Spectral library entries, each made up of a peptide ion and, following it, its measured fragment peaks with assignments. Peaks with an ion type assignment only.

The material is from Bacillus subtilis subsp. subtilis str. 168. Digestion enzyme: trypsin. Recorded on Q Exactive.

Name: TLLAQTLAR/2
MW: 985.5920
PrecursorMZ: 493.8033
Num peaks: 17
101.0717 8 immonium Q
157.1337 4 internal LA-CO
175.1194 7 y1
185.1283 4 internal LA
187.1445 100 a2
200.1042 1 internal AQ
215.1394 41 b2
246.1545 1 y2
313.1863 1 internal LAQ
328.2227 5 b3
359.2411 3 y3
460.2876 9 y4
571.3244 1 y5-NH3
588.3474 14 y5
659.3851 34 y6
755.4395 2 y7-NH3
772.4698 47 y7
Assignment confidence: 0.99

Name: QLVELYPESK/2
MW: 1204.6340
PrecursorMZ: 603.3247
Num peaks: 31
101.0714 10 a1
129.1026 26 y1-H2O
130.0865 10 y1-NH3
136.0759 32 immonium Y
147.1129 13 y1
189.0870 17 internal ES-CO
201.1234 10 internal VE-CO
214.1552 46 a2
216.1355 8 y2-H2O
217.0820 24 internal ES
224.1401 22 b2-H2O
225.1233 6 b2-NH3
227.1024 7 internal PE
229.1181 25 internal VE
234.1450 40 y2
242.1498 20 b2
314.1353 5 internal PES
323.2078 6 b3-H2O
324.1910 18 b3-NH3
341.2186 7 b3
342.2010 8 internal LVE
452.2493 7 b4-H2O
453.2353 12 b4-NH3
460.2414 100 y4
565.3298 12 b5-H2O
623.3065 33 y5
728.3939 7 b6-H2O
736.3878 17 y6
847.4147 11 y7-H2O
865.4324 34 y7
964.4963 30 y8
Assignment confidence: 0.99